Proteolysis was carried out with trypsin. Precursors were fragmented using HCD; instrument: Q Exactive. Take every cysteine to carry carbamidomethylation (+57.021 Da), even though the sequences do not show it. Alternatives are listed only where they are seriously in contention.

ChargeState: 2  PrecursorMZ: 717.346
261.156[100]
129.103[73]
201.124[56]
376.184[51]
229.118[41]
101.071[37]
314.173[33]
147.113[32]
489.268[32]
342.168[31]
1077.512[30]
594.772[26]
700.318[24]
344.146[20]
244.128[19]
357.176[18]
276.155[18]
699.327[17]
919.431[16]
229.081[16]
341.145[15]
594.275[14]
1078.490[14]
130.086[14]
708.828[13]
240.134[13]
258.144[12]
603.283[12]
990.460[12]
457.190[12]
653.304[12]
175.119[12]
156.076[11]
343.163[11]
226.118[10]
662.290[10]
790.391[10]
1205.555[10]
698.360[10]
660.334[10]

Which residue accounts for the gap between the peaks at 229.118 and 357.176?
The step is 128.058; glutamine (Q) has residue mass 128.059 and matches it.

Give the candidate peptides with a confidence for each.
1) DLQSAEKEEQEK (confidence 99%)

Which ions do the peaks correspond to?
101.071 -> imm. Q, 129.103 -> y1-H2O, 130.086 -> y1-NH3, 147.113 -> y1, 201.124 -> a2, 229.118 -> b2, 258.144 -> y2-H2O, 276.155 -> y2, 357.176 -> b3, 594.275 -> y10-H2O++, 594.772 -> y10-NH3++, 603.283 -> y10++, 662.290 -> y5, 708.828 -> p-NH3++, 790.391 -> y6, 919.431 -> y7, 990.460 -> y8, 1077.512 -> y9, 1205.555 -> y10